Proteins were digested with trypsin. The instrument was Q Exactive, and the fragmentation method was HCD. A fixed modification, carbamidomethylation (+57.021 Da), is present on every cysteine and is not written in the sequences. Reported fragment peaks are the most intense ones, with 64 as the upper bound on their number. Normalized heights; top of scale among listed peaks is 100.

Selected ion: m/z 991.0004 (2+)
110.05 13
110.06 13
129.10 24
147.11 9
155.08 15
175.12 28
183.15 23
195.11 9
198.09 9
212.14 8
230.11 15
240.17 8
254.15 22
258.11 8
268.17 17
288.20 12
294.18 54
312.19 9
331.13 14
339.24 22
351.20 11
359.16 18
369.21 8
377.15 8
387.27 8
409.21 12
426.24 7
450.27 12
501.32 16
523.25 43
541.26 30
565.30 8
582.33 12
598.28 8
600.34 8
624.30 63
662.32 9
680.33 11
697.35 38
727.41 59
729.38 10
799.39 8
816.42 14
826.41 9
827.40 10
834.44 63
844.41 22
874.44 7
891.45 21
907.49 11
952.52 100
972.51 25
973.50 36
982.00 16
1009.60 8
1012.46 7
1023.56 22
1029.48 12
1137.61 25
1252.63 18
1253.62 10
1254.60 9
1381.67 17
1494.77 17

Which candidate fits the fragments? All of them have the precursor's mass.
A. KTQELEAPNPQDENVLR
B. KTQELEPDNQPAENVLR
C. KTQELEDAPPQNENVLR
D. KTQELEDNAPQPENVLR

D

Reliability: high
Assigned peaks:
y1	175.12
b2-H2O	212.14
y2	288.20
TQE internal	359.16
y3	387.27
y4	501.32
b5-H2O	582.33
b5	600.34
y6	727.41
b6	729.38
b7-H2O	826.41
b7	844.41
y8	952.52
parent-H2O^2	982.00
b9-NH3	1012.46
y9	1023.56
b9	1029.48
y10	1137.61
y11	1252.63
b11	1254.60
y12	1381.67
y13	1494.77